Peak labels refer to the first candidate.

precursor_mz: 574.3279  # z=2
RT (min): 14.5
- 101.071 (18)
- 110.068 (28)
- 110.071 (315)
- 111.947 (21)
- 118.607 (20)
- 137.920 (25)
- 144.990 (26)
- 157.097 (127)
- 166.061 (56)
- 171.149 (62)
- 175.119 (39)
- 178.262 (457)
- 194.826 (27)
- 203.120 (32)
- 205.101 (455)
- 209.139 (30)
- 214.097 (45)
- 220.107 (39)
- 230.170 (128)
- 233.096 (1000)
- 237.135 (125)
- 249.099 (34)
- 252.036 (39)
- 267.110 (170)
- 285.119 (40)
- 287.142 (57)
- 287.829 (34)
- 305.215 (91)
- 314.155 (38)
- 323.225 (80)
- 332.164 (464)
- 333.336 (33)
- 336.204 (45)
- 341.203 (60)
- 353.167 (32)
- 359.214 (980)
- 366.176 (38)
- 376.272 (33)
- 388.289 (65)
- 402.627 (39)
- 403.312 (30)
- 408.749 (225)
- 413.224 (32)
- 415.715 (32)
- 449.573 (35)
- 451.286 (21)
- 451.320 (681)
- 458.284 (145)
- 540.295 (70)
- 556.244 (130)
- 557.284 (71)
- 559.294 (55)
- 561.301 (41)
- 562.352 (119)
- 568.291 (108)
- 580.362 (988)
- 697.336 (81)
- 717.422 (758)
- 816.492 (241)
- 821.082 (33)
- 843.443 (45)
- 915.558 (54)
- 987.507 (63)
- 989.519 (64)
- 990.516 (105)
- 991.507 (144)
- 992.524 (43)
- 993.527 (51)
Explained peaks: 451.32 y1 | 580.36 y2 | 717.42 y3 | 816.49 y4 | 408.75 y4(2+) | 915.56 y5 | 458.28 y5(2+) | 233.10 b2 | 332.16 b3 | 568.29 b5 | 697.34 b6 | 562.35 y2-18 | 314.16 b3-18 | 413.22 b4-18 | 205.10 a2 | 540.30 a5 | 209.14 internal VH-28 | 237.14 internal VH | 249.10 internal HE-18 | 267.11 internal HE | 336.20 internal VVH | 366.18 internal VHE | 110.07 H immonium | 305.22 cleaved tag
Possible sequences:
#1 TMVVHEK(+304.21), probability 95%
Modifications: a TMTpro tag on K7
Calculated monoisotopic mass: 1146.6392 Da
Precursor mass error: +1.8 ppm
Explained intensity: 64%
Backbone bonds with an ion: 5 of 6
From protein: Superoxide dismutase [Cu-Zn] (Sod1, P08228)
Protein positions: 117-123
Neutral mass: 1146.641 Da
Order taken from the database: T1-M2

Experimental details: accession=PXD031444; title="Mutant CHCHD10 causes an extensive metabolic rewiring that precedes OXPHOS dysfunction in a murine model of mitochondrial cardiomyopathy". Taxon: Mus musculus. For digestion, trypsin was used. Run on Orbitrap Fusion Lumos, fragmented with HCD.